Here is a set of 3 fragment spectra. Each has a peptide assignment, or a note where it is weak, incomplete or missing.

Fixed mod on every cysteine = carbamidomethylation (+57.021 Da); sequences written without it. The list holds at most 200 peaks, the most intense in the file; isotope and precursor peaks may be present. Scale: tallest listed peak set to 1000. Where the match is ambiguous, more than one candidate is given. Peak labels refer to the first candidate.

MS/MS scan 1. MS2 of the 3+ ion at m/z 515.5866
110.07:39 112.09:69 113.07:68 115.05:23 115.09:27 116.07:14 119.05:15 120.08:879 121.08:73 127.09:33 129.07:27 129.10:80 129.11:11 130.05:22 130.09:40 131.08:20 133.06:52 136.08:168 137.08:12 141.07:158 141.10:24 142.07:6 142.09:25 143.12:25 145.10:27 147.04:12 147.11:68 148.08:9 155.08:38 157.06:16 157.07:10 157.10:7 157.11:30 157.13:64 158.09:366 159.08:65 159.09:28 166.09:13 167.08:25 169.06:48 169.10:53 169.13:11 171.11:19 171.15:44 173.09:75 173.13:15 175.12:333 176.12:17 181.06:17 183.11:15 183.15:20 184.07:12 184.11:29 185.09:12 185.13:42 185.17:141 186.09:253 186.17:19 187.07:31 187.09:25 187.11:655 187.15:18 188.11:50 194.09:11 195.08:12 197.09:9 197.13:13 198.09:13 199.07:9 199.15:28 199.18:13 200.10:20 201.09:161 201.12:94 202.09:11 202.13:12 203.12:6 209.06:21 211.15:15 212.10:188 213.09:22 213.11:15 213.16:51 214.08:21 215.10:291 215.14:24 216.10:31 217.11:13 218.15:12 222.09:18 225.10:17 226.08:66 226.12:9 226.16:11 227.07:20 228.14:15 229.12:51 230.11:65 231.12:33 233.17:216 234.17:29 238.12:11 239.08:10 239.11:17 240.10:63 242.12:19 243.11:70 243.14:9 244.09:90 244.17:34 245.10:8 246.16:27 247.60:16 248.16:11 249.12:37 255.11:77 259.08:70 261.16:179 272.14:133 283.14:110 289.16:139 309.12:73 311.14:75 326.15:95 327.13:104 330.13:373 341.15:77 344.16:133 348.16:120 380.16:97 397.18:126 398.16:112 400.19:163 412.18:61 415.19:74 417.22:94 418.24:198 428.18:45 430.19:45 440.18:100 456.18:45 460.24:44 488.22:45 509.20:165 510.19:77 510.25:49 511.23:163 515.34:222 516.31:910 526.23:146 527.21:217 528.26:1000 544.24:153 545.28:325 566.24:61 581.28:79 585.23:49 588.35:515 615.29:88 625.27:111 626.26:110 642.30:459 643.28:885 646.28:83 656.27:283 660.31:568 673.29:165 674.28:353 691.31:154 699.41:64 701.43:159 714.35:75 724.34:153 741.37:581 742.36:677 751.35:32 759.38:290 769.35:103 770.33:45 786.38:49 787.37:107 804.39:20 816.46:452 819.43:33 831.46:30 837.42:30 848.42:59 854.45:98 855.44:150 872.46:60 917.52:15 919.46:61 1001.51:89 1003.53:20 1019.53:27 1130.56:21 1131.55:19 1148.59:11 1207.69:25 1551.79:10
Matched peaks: no assignments
Suggested sequence: no confident match

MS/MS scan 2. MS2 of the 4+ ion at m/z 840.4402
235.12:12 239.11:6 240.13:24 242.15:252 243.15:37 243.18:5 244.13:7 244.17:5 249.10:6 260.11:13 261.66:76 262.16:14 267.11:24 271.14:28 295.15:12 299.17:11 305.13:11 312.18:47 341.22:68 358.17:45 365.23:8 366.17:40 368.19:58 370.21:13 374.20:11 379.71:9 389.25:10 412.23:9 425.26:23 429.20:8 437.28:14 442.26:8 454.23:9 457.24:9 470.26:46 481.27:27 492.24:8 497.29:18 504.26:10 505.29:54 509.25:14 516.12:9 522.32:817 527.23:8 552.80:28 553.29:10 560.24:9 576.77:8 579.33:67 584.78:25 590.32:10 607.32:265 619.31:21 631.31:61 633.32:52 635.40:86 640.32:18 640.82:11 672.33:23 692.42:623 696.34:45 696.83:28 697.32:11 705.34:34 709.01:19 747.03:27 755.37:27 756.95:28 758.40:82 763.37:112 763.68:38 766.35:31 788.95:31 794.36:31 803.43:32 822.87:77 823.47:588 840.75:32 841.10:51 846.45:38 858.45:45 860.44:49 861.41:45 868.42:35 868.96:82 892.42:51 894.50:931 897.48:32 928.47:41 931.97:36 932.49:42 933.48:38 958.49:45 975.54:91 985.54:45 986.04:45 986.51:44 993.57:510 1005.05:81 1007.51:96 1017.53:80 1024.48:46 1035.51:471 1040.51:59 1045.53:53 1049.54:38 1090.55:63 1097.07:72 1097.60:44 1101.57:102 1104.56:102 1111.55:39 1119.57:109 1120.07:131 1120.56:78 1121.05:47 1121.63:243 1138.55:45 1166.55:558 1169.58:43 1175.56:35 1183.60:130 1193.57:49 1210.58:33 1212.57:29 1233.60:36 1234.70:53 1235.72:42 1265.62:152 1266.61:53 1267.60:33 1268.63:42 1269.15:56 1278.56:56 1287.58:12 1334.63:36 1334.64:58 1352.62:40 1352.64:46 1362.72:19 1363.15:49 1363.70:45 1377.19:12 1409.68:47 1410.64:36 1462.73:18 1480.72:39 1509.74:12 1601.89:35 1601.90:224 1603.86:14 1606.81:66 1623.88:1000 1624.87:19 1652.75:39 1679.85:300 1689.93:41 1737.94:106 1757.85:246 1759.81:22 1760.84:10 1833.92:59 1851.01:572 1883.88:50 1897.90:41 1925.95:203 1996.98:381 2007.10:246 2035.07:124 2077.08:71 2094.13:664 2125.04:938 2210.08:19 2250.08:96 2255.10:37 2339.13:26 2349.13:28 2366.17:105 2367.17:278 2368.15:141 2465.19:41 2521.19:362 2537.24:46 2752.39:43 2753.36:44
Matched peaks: no assignments
Suggested sequence: unknown

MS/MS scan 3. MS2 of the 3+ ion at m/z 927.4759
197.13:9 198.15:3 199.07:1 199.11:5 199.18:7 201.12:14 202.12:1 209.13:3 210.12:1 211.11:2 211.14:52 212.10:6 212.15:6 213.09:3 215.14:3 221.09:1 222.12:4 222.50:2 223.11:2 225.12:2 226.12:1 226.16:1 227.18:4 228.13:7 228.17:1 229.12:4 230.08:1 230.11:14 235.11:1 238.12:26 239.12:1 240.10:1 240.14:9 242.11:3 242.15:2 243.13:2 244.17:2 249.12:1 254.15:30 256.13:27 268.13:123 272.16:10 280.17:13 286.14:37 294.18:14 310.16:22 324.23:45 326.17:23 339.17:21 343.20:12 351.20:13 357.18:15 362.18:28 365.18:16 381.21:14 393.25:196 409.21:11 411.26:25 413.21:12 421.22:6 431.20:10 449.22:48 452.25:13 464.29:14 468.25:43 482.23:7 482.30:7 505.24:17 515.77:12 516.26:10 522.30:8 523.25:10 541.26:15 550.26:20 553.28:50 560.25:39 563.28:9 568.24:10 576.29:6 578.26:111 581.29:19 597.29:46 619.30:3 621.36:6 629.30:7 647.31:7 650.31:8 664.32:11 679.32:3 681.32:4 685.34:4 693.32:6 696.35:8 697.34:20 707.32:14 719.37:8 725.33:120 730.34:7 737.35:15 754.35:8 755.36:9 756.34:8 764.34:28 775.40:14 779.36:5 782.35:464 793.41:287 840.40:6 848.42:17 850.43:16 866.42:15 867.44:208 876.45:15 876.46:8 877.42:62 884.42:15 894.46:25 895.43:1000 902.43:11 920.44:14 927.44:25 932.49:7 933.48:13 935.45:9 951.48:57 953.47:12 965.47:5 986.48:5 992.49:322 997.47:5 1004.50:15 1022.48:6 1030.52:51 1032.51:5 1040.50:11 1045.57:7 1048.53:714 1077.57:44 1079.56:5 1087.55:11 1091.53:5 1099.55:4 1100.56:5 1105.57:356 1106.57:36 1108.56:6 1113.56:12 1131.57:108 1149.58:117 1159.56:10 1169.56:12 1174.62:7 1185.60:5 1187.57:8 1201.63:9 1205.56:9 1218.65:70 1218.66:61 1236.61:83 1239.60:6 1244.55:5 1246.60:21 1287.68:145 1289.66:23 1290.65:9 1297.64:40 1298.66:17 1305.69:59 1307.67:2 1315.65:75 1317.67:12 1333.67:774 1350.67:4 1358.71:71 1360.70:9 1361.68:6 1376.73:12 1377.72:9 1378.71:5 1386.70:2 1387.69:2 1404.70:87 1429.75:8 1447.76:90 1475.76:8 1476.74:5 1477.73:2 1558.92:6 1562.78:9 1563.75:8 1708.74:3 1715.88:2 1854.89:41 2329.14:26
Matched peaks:
1447.76	y12
1562.78	y13
932.49	y16^2
449.22	b4
550.26	b5
664.32	b6
1004.50	b9
1105.57	b10
553.28	b10^2
1218.65	b11
1333.67	b12
951.48	b17^2
1239.60	b22^2
1317.67	b23^2
1149.58	y9-NH3
1429.75	y12-H2O
431.20	b4-H2O
986.48	b9-H2O
1087.55	b10-H2O
1315.65	b12-H2O
1106.57	b10 M+1
Suggested sequence: VMFATNRPSTLDPALMRPGRIDRK with a calcium ion in place of two protons (+37.947 Da); the site is not settled (prob. 40%); alternatively something else (prob. 60%)

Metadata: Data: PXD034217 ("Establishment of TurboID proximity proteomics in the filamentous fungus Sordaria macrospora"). The biological material was derived from Sordaria macrospora. Mycelium ground in liquid nitrogen, lysed, SDS-denatured; biotinylated proteins enriched on Strep-Tactin Sepharose, short SDS-PAGE, in-gel trypsin digest, C18 StageTips; nanoLC C18 50 cm, Q Exactive HF, HCD, label-free quantification (MaxQuant). Sample details: material: mycelium; medium: Sordaria Westergaard's medium with 50 nM biotin and 40 mg/L arginine; time: 4 days growth; treatment: biotin boost 10 µM, 30 min; extract: biotin affinity purification (Strep-Tactin). Cleavage enzyme: trypsin. Source instrument: Q Exactive HF. Peaks come from MaxQuant's processed lists, in which most multiply charged fragments are given as 1+.